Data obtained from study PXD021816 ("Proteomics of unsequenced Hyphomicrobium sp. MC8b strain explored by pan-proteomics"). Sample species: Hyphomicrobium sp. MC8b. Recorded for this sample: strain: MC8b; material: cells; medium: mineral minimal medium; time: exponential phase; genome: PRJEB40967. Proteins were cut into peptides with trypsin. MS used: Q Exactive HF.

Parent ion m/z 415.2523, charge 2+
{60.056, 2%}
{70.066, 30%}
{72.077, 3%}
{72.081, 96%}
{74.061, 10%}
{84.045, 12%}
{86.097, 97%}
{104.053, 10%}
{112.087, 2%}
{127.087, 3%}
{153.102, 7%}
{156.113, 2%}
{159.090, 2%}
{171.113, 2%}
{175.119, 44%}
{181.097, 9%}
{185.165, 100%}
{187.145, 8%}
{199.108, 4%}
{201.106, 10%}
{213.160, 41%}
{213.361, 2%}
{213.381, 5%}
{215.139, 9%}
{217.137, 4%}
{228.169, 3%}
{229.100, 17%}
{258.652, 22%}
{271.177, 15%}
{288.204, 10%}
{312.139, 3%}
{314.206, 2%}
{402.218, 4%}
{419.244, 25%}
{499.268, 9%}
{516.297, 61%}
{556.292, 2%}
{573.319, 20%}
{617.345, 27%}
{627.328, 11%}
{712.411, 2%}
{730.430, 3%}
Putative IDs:
* VLTPMIR (prob. 99%)
Monoisotopic mass: 828.4891 Da
Share of listed intensity explained: 89%
Cleavages seen: 6 of 6
Precursor neutral mass: 828.490 Da
Matched peaks:
{60.056, 2%} (unassigned)
{70.066, 30%} (imm. P)
{72.077, 3%} (unassigned)
{72.081, 96%} (imm. V)
{74.061, 10%} (imm. T)
{84.045, 12%} (unassigned)
{86.097, 97%} (imm. L/I)
{104.053, 10%} (imm. M)
{112.087, 2%} (imm. R-NH3)
{127.087, 3%} (unassigned)
{153.102, 7%} (unassigned)
{156.113, 2%} (unassigned)
{159.090, 2%} (unassigned)
{171.113, 2%} (internal-TP-CO)
{175.119, 44%} (y1)
{181.097, 9%} (internal-TP-H2O)
{185.165, 100%} (a2)
{187.145, 8%} (internal-LT-CO)
{199.108, 4%} (internal-TP)
{201.106, 10%} (internal-PM-CO)
{213.160, 41%} (b2)
{213.361, 2%} (unassigned)
{213.381, 5%} (unassigned)
{215.139, 9%} (internal-LT)
{217.137, 4%} (unassigned)
{228.169, 3%} (unassigned)
{229.100, 17%} (internal-PM)
{258.652, 22%} (y4^2)
{271.177, 15%} (y2-NH3)
{288.204, 10%} (y2)
{312.139, 3%} (unassigned)
{314.206, 2%} (b3)
{402.218, 4%} (y3-NH3)
{419.244, 25%} (y3)
{499.268, 9%} (y4-NH3)
{516.297, 61%} (y4)
{556.292, 2%} (unassigned)
{573.319, 20%} (unassigned)
{617.345, 27%} (y5)
{627.328, 11%} (unassigned)
{712.411, 2%} (y6-H2O)
{730.430, 3%} (y6)